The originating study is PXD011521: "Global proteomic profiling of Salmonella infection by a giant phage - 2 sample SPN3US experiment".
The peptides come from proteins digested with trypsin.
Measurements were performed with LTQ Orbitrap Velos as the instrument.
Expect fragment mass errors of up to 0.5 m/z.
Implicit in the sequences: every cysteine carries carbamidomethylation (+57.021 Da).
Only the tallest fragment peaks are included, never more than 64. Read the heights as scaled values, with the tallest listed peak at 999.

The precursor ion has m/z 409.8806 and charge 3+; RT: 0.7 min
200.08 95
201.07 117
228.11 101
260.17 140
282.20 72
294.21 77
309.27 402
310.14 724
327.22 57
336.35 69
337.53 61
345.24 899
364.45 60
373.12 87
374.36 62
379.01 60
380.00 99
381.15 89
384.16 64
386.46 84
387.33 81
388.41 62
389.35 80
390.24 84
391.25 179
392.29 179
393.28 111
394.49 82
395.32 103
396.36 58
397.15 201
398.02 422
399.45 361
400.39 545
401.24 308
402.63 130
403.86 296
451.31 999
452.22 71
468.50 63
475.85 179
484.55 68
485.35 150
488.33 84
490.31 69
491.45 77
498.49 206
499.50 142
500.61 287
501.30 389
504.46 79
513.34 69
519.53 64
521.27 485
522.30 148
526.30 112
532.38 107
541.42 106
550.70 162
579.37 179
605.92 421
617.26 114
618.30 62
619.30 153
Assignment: QVVPDYEHLK
Assignment confidence: 0.99
Modified residues: none
Error: -7.8 ppm
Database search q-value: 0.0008
Order not fixed by the main ion series: Q1-V2, L9-K10
Fragment annotation: 260.17 = y2, 397.15 = y3, 526.30 = y4, 345.24 = y5++, 402.63 = y6++, 451.31 = y7++, 228.11 = b2, 327.22 = b3, 200.08 = a2, 541.42 = b9++ or y9-H2O++